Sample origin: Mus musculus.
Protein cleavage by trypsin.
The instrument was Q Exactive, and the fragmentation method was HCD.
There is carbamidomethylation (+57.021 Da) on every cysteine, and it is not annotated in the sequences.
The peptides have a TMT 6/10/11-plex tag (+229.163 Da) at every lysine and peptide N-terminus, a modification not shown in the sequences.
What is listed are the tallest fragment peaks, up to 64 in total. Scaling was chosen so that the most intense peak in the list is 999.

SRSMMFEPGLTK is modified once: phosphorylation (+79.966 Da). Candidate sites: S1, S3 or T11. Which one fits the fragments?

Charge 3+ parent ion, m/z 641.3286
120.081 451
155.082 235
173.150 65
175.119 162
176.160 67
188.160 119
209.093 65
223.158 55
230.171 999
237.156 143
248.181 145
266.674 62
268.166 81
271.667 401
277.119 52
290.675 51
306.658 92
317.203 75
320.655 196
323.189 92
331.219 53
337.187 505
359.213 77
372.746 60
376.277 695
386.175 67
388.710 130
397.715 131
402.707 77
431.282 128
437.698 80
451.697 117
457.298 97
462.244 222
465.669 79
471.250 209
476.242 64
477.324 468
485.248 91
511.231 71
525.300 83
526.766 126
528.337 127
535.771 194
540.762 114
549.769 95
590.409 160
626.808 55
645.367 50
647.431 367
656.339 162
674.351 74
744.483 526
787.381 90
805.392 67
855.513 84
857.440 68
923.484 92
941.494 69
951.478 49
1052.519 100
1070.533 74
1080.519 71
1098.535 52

On the basis of b2++ at 237.156 and b1 at 317.203, the site that fits is S3, not S1. y2 at 477.324, y4 at 647.431 and y5 at 744.483: consistent with S3, not with T11. Answer: S3 (SRS[+79.9663]MMFEPGLTK).

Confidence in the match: 0.99
Peak annotations: {"376.277": "y1", "477.324": "y2", "590.409": "y3", "647.431": "y4", "744.483": "y5", "372.746": "y5++", "317.203": "b1", "237.156": "b2++", "320.655": "b3++", "386.175": "b4++", "451.697": "b5++", "855.513": "y6-H2O", "271.667": "b3-H3PO4++", "337.187": "b4-H3PO4++", "402.707": "b5-H3PO4++", "951.478": "b6-H3PO4", "476.242": "b6-H3PO4++", "1080.519": "b7-H3PO4", "540.762": "b7-H3PO4++", "155.082": "PG internal", "268.166": "PGL internal", "277.119": "FE internal", "120.081": "imm F", "230.171": "intact tag"}